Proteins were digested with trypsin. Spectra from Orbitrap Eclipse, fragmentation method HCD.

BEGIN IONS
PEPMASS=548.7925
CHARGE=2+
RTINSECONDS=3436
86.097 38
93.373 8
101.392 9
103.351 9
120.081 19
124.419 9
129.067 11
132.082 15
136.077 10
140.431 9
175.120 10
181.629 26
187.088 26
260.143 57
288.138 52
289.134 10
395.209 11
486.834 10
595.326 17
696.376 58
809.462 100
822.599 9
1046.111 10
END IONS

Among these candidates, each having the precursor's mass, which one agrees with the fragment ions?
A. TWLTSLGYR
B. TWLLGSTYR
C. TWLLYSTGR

A, TWLTSLGYR. Matched b and y ion counts: 6 for A, 4 for B and 4 for C.

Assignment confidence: firm
Fragment assignments:
86.10: Imm-L/I
136.08: Imm-Y
175.12: y1
260.14: a2
288.14: b2
395.21: y3
595.33: y5
696.38: y6
809.46: y7